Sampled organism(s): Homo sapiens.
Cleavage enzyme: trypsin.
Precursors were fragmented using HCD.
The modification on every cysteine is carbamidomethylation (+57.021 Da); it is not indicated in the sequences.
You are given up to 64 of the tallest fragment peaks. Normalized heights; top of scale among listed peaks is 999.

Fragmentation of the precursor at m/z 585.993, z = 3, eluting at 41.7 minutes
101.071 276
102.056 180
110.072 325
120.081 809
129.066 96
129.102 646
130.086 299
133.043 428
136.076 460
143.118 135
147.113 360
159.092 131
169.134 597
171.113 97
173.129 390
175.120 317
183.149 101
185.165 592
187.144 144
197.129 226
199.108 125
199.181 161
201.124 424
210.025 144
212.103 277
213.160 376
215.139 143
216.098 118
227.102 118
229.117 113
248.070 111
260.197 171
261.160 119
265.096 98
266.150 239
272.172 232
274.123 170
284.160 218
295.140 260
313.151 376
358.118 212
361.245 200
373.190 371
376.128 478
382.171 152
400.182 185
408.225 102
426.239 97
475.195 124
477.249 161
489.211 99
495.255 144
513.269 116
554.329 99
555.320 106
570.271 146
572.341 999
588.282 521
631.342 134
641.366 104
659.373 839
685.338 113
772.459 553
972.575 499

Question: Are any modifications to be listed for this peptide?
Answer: No, nothing to report.

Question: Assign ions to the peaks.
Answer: y1 +K 147.113; y2 +L 260.197; y3 +T 361.245; y5 +PN 572.341; y6 +S 659.373; y7 +L 772.459; y9 +SI 972.575; b2 +VL 213.160; b3 +C 373.190; b5 +SQ 588.282; b6 +P 685.338; y1-H2O 129.102; y1-NH3 130.086; y5-H2O 554.329; y5-NH3 555.320; y6-H2O 641.366; b5-H2O 570.271; a2 185.165; int(PVS-H2O) 266.150; int(PVS) 284.160; int(SQP-H2O) 295.140; int(SQP) 313.151; int(CSQ-H2O) 358.118; int(CSQ) 376.128; int(SPNT) 400.182; int(PNTL) 426.239; int(LCSQ) 489.211; imm(Q) 101.071; imm(C(cam)) 133.043

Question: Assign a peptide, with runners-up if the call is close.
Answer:
1. VLCSQPVSILSPNTLK - secure, 99%

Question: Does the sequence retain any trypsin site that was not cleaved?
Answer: The peptide contains none.

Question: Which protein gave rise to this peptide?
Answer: Acrosin-binding protein (ACRBP, Q8NEB7), residues 121 to 136.